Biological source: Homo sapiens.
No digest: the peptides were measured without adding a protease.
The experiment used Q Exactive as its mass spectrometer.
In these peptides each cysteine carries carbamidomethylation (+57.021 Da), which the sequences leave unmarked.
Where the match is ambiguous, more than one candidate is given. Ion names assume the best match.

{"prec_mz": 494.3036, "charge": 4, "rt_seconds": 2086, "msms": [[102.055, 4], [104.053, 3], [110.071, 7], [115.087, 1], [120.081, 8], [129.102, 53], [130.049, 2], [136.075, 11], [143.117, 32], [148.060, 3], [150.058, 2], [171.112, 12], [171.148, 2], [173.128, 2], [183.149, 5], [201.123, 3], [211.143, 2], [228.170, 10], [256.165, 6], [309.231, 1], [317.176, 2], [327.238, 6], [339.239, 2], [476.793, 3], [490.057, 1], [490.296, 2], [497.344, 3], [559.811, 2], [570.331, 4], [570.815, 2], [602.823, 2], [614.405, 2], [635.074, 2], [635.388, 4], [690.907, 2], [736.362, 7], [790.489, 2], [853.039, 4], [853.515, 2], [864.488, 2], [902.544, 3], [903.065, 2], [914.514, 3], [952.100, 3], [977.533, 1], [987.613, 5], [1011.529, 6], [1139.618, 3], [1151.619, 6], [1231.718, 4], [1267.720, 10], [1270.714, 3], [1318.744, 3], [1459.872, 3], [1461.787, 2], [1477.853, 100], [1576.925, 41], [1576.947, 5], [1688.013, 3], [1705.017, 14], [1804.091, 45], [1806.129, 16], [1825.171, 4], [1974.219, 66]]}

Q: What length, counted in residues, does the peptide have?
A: Its length is 17 residues.

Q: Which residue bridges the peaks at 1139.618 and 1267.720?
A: For a gap of 128.102, the match is lysine (K), with residue mass 128.095.

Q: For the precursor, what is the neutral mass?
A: Taking the proton mass 1.00728 off the m/z and then multiplying by 4 gives 1973.185 Da.

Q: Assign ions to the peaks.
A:
y12: 1477.853
y15: 1804.091
y13: 1576.925
a2: 143.117
y14: 1705.017
b2: 171.112
int. VK: 228.170
y10: 1267.720
imm(F): 120.081
y6: 736.362
int. VVK: 327.238
y8: 1011.529
int. PL-CO: 183.149
imm(E): 102.055
int. SI: 201.123
y15^2: 902.544
imm(M): 104.053
y9: 1139.618
b5: 497.344
y1: 150.058
int. PL: 211.143
y11^2: 690.907
int. PLK: 339.239
int. PLKKF: 614.405
int. SI-CO: 173.128

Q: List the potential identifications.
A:
1. AVVKVPLKKFKSIRETM (prob. 99%)

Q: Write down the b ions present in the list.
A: b2 and b5.

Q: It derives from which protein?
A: Gastricsin (PGC, P20142), residues 17 to 33.

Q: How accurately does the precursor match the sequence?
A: A theoretical m/z of 494.3038 puts the error at -0.3 ppm.

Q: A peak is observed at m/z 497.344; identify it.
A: m/z 497.344 is due to b5, that is, the first 5 residues (AVVKV), charge 1+.